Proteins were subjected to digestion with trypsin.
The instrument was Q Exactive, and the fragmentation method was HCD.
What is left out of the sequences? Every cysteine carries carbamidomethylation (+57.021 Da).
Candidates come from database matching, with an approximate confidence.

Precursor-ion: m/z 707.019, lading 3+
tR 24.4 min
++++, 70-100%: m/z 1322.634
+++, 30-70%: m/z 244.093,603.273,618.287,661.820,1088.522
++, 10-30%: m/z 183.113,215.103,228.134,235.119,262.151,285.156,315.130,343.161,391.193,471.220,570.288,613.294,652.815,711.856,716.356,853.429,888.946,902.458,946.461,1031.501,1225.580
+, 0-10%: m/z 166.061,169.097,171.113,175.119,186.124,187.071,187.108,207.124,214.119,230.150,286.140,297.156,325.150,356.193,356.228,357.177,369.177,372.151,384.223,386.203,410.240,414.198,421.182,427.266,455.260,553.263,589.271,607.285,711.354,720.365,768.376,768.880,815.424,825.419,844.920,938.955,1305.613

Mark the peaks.
175.119: y1 +R, 262.151: y2 +S, 391.193: y3 +E, 603.273: y5 +PD, 716.356: y6 +L, 815.424: y7 +V, 902.458: y8 +S, 1031.501: y9 +E, 1088.522: y10 +G, 1225.580: y11 +H, 613.294: y11++, 1322.634: y12 +P, 661.820: y12++, 711.354: y13++ +V, 768.376: y14++ +N, 853.429: y16++ +GL, 888.946: y17++ +A, 946.461: y18++ +D, 228.134: b3 +GAV, 343.161: b4 +D, 414.198: b5 +A, 471.220: b6 +G, 652.815: b14++, 1305.613: y12-NH3, 844.920: y16-NH3++, 325.150: b4-H2O, 386.203: a5, 169.097: internal SV-H2O, 171.113: internal AV, 186.124: internal NV-CO, 187.071: internal DA, 187.108: internal SV, 207.124: internal PH-CO, 214.119: internal NV, 215.103: internal VD, 235.119: internal PH, 244.093: internal DAG, 285.156: internal GLN, 286.140: internal AVD, 356.193: internal AGLN, 357.177: internal AVDA, 384.223: internal GLNV, 421.182: internal PHGE, 607.285: internal PHGESV, 711.856: y13++ 13C, 768.880: y14++ 13C

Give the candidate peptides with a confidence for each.
GAVDAGLNVPHGESVLPDESR
Probability correct: 0.99

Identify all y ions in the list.
y1, y2, y3, y5, y6, y7, y8, y9, y10, y11, y12, y13, y14, y16, y17 and y18.